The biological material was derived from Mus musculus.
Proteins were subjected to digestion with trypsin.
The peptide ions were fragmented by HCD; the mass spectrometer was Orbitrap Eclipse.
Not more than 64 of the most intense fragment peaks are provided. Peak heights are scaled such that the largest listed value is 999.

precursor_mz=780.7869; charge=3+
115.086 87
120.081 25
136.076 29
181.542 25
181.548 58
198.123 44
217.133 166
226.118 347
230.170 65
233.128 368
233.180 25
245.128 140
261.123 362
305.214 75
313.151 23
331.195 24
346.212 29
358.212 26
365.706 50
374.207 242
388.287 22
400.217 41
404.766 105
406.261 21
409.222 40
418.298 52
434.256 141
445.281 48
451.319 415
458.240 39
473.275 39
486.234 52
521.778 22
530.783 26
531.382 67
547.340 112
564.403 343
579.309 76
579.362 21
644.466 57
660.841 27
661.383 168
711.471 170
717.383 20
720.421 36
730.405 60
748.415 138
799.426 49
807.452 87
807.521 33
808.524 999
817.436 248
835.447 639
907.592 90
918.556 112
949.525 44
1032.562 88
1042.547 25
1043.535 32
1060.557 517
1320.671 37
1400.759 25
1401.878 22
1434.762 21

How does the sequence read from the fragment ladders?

For the precursor at m/z 780.7869 in charge state 3+, the neutral mass is 2339.339 Da.

y series, read from the C-terminus, beginning at water plus a proton (19.018):
y1 451.319: +432.301 = K(+304.21)
y2 564.403: +113.084 = L/I
y3 711.471: +147.068 = F
y4 808.524: +97.053 = P
y5 907.592: +99.068 = V
Last y ion to MH+: 1432.75 = residues not identified by this step

b ions in order from the N-terminus, measured from a proton (1.007):
b1 434.256: +433.249 = E with the terminal +304.21
b2 547.340: +113.084 = L/I
b3 661.383: +114.043 = N
b4 748.415: +87.032 = S
b5 835.447: +87.032 = S
b7 1060.557: +225.110 = tentatively P + Q, order unknown
b9 1320.671: +260.114 = tentatively L/I + M(+15.99), or P + Y, order unknown

Across the two ladders, b 1320.671 to the complement of y 907.592: 113.09 = L/I

Partial sequence: [+304.2071]-ELNSS<225.110><260.114>LVPFLK[+304.2071]. Each L may be isoleucine.

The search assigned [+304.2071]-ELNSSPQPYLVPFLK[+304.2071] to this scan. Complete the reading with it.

225.110 Da is PQ, whose residues add up to 225.111.
260.114 Da is PY, whose residues add up to 260.116.
The peptide's calculated mass is 2339.339 Da.

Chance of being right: 99%
Annotated peaks:
- 120.08: imm(F)
- 136.08: imm(Y)
- 198.12: PQ-CO internal
- 217.13: PF-CO internal
- 226.12: PQ internal
- 233.13: PY-CO internal
- 245.13: PF internal
- 261.12: PY internal
- 305.21: whole tag
- 313.15: SPQ internal
- 358.21: PFL internal
- 374.21: PYL internal
- 404.77: y4^2
- 406.26: a1
- 434.26: b1
- 451.32: y1
- 473.28: PYLV internal
- 486.23: PQPY internal
- 547.34: b2
- 564.40: y2
- 661.38: b3
- 711.47: y3
- 720.42: a4
- 730.41: b4-H2O
- 748.42: b4
- 807.45: a5
- 808.52: y4
- 817.44: b5-H2O
- 835.45: b5
- 907.59: y5
- 1032.56: a7
- 1042.55: b7-H2O
- 1043.54: b7-NH3
- 1060.56: b7
- 1320.67: b9